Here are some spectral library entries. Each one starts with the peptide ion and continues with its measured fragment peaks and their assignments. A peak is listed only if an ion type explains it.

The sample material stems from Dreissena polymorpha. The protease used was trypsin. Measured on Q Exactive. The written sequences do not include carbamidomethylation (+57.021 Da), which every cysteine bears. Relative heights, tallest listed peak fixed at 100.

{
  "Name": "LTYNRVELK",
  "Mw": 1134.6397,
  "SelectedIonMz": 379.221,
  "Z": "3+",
  "mz": [84.045,84.081,86.097,101.108,102.055,129.102,130.086,136.076,147.113,187.144,197.128,215.139,242.187,260.197,371.228,434.215,461.261,499.262,511.784,535.261,741.428,747.416,758.450,848.463,876.457,921.520],
  "rel_int": [2,27,100,2,3,34,18,13,23,9,5,7,3,13,3,2,8,3,10,4,2,2,7,3,6,2],
  "label": ["immonium E-H2O","immonium K-NH3","immonium L/I","immonium K","immonium E","y1-H2O","y1-NH3","immonium Y","y1","a2","b2-H2O","b2","y2-H2O","y2","y3-H2O","YNR internal","y7++","NRVE internal","y8++","TYNR internal","y6-NH3","b6","y6","a7","b7","y7"]
}
Confidence: confident

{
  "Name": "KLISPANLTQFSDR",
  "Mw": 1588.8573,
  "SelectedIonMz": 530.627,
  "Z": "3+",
  "mz": [120.081,158.092,175.120,256.131,283.141,317.652,355.271,370.173,377.178,424.293,442.303,524.245,610.396,634.298,635.279,652.304,707.414,724.439,753.353],
  "rel_int": [85,12,100,6,23,13,8,7,33,13,24,62,16,17,35,62,13,45,53],
  "label": ["immonium F","y1-NH3","y1","SPA internal","PAN internal","y5-H2O++","b3","SPAN internal","y3","b4-H2O","b4","y4","b6","y5-H2O","y5-NH3","y5","b7-NH3","b7","y6"]
}
Confidence: confident